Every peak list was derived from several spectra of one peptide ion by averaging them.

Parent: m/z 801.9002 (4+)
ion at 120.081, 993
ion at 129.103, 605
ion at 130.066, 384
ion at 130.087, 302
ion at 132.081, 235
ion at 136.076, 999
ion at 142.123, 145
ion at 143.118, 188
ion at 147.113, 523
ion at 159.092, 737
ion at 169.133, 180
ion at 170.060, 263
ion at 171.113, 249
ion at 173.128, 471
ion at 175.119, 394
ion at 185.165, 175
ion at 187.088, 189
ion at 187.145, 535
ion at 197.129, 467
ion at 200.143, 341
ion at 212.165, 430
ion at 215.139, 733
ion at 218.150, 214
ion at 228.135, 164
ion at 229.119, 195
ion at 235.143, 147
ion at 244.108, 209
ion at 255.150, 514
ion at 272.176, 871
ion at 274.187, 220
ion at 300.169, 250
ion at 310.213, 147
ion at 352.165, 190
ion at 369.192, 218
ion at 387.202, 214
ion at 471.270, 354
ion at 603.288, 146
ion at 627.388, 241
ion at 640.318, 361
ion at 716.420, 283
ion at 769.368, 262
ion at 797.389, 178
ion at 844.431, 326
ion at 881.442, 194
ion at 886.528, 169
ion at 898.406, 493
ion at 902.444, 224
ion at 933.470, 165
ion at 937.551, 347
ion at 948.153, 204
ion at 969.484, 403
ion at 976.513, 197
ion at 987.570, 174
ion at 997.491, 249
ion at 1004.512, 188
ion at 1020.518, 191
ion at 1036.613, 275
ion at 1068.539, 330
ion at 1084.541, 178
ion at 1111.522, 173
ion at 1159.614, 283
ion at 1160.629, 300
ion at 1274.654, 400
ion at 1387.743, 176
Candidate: WLSLPGEMRPLILC(+57.02)EYAHAMGNSVGGFAK - 60%
Identified fragments:
120.08: imm(F)
129.10: y1-18
130.09: y1-17
136.08: imm(Y)
147.11: y1
159.09: imm(W)
200.14: y2-18
218.15: y2
272.18: a2
300.17: b2
369.19: b3-18
387.20: b3
797.39: p-18^4+
902.44: y25^3+
1020.52: y11-18

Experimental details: The biological material was derived from Escherichia coli. How were the ions fragmented? By HCD.